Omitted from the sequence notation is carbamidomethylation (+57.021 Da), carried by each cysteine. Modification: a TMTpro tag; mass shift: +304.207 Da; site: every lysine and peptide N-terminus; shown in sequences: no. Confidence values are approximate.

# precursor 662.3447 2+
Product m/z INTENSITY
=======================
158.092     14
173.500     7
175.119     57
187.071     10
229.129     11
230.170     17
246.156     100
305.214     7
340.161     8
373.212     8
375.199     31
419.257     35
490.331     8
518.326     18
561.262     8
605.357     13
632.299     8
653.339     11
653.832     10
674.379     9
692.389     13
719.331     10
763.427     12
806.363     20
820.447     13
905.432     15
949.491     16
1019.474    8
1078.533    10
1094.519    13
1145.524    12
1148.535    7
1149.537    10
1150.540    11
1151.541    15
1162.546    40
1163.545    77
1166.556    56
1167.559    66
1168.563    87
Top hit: NVSSAGEEAR (prob. 99%)
Modified residues: only the fixed ones; Molecular formula: C47[13C]7H91N15[15N]2O21; Calculated monoisotopic mass: 1322.6751 Da; Precursor mass error: -0.2 ppm; Bond coverage: 9 of 9; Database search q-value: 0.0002; Stretches of unproven order: none
Marked peaks:
* 175.119 = y1
* 246.156 = y2
* 375.199 = y3
* 561.262 = y5
* 632.299 = y6
* 719.331 = y7
* 806.363 = y8
* 905.432 = y9
* 419.257 = b1
* 518.326 = b2
* 605.357 = b3
* 692.389 = b4
* 763.427 = b5
* 820.447 = b6
* 949.491 = b7
* 1078.533 = b8
* 158.092 = y1-NH3
* 229.129 = y2-NH3
* 674.379 = b4-H2O
* 490.331 = a2
* 653.339 = precursor-H2O(2+)
* 653.832 = precursor-NH3(2+)
* 187.071 = internal-GE
* 305.214 = cleaved tag

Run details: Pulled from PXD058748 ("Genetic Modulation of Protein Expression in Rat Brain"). Organism(s): Rattus norvegicus. The sample: material: whole brain. The protease used was trypsin. Mass spectrometer Orbitrap Fusion, fragmentation HCD.